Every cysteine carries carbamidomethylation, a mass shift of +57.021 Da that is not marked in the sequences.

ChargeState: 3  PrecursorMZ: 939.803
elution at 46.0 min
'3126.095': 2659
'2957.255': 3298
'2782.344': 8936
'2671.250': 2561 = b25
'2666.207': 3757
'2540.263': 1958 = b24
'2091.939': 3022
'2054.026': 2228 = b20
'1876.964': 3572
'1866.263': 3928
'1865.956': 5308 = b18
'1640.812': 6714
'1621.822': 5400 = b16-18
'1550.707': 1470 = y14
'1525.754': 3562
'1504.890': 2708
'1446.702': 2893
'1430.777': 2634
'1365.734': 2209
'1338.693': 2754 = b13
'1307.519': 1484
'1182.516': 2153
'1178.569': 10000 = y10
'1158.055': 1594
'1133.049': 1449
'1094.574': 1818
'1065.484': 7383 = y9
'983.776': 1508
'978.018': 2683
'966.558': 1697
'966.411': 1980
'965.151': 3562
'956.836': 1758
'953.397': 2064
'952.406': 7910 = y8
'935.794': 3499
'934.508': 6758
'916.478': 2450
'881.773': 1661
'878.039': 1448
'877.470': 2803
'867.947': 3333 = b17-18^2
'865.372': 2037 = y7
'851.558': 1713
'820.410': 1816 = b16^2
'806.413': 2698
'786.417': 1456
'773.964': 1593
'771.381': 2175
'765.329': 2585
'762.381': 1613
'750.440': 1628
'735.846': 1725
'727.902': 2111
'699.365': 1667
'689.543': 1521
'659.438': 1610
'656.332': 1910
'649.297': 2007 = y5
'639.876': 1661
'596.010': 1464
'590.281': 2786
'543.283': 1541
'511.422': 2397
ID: TPDKIQDAIDLGADSVIISTDDQQMK
Est. probability: 90%
Modified residues: none | Calculated monoisotopic mass: 2816.3750 Da | Cleavages seen: 10 of 25 | From protein: Uncharacterized zinc-type alcohol dehydrogenase-like protein (SAMN05444388_104292, A0A1M6UQY6) | Species: Flavobacterium johnsoniae | Measured neutral mass: 2816.387 Da

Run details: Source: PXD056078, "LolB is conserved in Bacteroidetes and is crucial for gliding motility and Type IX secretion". organism=Flavobacterium johnsoniae. Cleaved with trypsin. These spectra were measured on timsTOF Pro.